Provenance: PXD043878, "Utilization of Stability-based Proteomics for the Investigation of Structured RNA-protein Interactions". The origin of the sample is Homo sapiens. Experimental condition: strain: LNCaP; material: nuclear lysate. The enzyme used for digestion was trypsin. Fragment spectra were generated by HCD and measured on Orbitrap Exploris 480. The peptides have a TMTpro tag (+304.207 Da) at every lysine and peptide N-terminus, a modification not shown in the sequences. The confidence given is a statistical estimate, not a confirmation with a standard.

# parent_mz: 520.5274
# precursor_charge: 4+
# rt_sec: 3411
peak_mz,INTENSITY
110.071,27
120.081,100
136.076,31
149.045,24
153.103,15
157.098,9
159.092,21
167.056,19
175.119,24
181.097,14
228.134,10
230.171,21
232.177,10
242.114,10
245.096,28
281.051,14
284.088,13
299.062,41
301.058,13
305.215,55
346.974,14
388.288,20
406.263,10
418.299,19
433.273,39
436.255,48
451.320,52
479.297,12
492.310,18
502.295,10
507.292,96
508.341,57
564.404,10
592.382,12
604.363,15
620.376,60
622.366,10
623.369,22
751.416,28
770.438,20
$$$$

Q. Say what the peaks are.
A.
mz,ion
451.320,y1
508.341,y2
623.369,y3
770.438,y4
436.255,b1
507.292,b2
620.376,b3
751.416,b4
479.297,a2
592.382,a3
228.134,internal VQ
245.096,internal PM[Oxidation]
120.081,immonium F
305.215,whole tag

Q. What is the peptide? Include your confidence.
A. {"MAIMVQSPM[Oxidation]FDGK": "fairly high, 95%"}

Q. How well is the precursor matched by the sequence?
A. Calculated m/z: 520.5288; error: -2.6 ppm.

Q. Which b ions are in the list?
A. b1, b2, b3 and b4.

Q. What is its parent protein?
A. Poly [ADP-ribose] polymerase 1 (PARP1, P09874), residues 35 to 47.